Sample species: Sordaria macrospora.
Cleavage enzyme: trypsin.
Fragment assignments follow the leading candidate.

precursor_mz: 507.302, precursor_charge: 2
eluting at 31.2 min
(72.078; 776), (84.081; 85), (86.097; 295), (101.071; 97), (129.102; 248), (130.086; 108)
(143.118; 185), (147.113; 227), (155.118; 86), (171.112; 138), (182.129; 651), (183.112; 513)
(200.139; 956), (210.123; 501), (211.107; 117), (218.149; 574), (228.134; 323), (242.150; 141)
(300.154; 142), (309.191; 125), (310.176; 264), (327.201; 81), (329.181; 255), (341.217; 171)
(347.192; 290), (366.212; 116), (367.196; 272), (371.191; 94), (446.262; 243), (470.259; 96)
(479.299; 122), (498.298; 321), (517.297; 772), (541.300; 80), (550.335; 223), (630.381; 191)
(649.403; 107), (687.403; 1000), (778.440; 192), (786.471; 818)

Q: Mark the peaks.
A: imm(K-NH3) 84.081; imm(L/I) 86.097; a1 101.071; y1-H2O 129.102; y1-NH3 130.086; int GI-CO 143.118; y1 147.113; int GI 171.112; a2 200.139; b2-H2O 210.123; b2-NH3 211.107; y2 218.149; b2 228.134; int GIA 242.150; int AVE 300.154; b3-H2O 309.191; b3-NH3 310.176; b3 327.201; y3-H2O 329.181; int VGIA 341.217; y3 347.192; b4-H2O 366.212; b4-NH3 367.196; int AVEA 371.191; y4 446.262; b5-H2O 479.299; precursor-H2O 2+ 498.298; y5 517.297; b6-H2O 550.335; y6 630.381; b7-H2O 649.403; y7 687.403; b8-H2O 778.440; y8 786.471

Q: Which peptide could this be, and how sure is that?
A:
1) QVVGIAVEAK, probability 99%

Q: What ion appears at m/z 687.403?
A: m/z 687.403 is due to y7, that is, the last 7 residues (GIAVEAK), charge 1+.

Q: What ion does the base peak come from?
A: The peak at m/z 687.403 is assigned to y7, which represents the last 7 residues (GIAVEAK), charge 1+.